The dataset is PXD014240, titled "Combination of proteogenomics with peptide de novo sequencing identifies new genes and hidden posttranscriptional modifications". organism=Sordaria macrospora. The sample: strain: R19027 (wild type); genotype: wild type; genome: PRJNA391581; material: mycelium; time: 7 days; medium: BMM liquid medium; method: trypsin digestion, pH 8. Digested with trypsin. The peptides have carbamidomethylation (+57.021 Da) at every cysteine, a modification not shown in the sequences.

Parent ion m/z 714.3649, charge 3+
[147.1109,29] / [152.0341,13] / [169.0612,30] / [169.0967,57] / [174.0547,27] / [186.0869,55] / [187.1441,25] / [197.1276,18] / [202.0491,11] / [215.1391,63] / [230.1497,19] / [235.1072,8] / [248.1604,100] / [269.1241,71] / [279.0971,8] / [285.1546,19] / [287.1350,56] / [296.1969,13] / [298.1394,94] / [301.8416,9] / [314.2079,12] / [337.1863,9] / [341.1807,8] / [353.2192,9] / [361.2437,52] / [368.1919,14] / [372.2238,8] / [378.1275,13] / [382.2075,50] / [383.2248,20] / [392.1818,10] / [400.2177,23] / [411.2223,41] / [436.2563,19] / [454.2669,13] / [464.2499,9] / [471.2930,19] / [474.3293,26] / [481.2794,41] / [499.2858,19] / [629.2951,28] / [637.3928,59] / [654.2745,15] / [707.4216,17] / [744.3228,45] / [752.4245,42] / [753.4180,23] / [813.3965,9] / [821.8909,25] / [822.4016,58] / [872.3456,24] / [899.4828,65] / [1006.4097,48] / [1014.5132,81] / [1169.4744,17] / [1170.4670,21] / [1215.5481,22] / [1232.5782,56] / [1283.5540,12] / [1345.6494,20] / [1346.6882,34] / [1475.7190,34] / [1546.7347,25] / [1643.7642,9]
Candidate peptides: {"GQTLVPAELW(diox)DFDYLITK": 0.90}
PTMs: dioxidation on W10
Elemental formula: C100H149N21O31
Theoretical neutral mass: 2140.0728 Da
Precursor error: +0.0 ppm
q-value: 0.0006
Taxon: Sordaria macrospora
Neutral mass: 2140.073 Da
Identified fragments:
  147.1109 y1+
  169.0612 b2-NH3+
  169.0967 internal PA
  186.0869 b2+
  187.1441 internal TL-CO
  197.1276 internal VP
  215.1391 internal TL
  230.1497 y2-H2O+
  248.1604 y2+
  269.1241 b3-H2O+
  279.0971 internal DY
  287.1350 b3+
  296.1969 internal TLV-H2O
  298.1394 internal PAE
  314.2079 internal TLV
  361.2437 y3+
  372.2238 a4+
  378.1275 internal DFD
  382.2075 b4-H2O+
  392.1818 internal DYL
  400.2177 b4+
  411.2223 internal PAEL
  471.2930 a5+
  474.3293 y4+
  481.2794 b5-H2O+
  499.2858 b5+
  629.2951 internal PAELW(diox)
  637.3928 y5+
  744.3228 internal PAELW(diox)D
  752.4245 y6+
  813.3965 y13-NH3++
  821.8909 y13++
  899.4828 y7+
  1014.5132 y8+
  1215.5481 y9-NH3+
  1232.5782 y9+
  1345.6494 y10+